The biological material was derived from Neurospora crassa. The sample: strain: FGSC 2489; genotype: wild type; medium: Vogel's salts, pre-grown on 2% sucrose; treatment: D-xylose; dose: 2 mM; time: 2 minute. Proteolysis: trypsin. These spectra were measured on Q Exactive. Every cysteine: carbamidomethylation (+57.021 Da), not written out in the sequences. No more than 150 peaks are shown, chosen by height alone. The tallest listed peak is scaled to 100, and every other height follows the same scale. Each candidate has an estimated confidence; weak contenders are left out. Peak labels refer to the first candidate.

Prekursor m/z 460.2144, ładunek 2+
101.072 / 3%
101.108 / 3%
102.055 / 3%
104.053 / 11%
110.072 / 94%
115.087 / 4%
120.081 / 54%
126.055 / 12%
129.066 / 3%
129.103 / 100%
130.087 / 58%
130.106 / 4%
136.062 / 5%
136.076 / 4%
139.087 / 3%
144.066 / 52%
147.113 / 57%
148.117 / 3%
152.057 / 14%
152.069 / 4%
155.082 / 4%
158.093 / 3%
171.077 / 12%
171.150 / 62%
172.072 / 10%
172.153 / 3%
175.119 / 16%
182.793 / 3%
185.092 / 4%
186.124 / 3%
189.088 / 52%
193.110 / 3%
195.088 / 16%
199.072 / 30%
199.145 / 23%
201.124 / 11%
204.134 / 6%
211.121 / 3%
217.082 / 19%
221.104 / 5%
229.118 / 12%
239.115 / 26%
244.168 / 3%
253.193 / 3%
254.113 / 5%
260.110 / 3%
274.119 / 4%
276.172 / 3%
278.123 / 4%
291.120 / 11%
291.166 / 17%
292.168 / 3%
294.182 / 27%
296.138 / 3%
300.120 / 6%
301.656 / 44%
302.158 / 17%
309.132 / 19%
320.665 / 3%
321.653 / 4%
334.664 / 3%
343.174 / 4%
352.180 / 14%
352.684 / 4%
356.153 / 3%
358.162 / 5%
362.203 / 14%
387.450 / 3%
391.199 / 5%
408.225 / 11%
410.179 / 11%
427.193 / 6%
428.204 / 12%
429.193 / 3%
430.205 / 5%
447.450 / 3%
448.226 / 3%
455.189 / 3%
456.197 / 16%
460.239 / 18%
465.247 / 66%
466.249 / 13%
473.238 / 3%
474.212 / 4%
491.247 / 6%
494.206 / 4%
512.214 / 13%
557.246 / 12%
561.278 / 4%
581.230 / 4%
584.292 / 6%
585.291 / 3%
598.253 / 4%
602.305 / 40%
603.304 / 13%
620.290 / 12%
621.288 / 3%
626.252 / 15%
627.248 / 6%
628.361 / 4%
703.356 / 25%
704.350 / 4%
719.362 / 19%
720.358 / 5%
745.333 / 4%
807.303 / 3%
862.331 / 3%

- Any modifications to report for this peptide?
  None to report.

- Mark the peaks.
  147.113 y(1) +K
294.182 y(2) +F
408.225 y(3) +N
465.247 y(4) +G
602.305 y(5) +H
301.656 y(5)++
703.356 y(6) +T
352.180 y(6)++
217.082 b(2) +DT
455.189 b(4) +TH
512.214 b(5) +G
626.252 b(6) +N
129.103 y(1)-H2O
130.087 y(1)-NH3
276.172 y(2)-H2O
391.199 y(3)-NH3
343.174 y(6)-H2O++
199.072 b(2)-H2O
300.120 b(3)-H2O
189.088 a(2)
427.193 a(4)
172.072 int. GN
195.088 int. HG
211.121 int. TH-CO
221.104 int. TH-H2O
239.115 int. TH
278.123 int. THG-H2O
296.138 int. THG
309.132 int. HGN
410.179 int. THGN
456.197 int. HGNF
101.108 imm K
110.072 imm H
120.081 imm F
130.106 y(1)-H2O iso1
148.117 y(1) iso1
302.158 y(5)++ iso1
352.684 y(6)++ iso1
466.249 y(4) iso1
603.304 y(5) iso1

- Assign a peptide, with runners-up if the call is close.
  DTTHGNFK 99%

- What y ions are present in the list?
  y1, y2, y3, y4, y5 and y6.

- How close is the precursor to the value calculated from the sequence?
  By calculation the m/z is 460.2170, which means an error of -5.8 ppm.

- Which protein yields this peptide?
  Glyceraldehyde-3-phosphate dehydrogenase (gpd-1, P54118), residues 49 to 56.

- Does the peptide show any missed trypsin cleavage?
  Zero.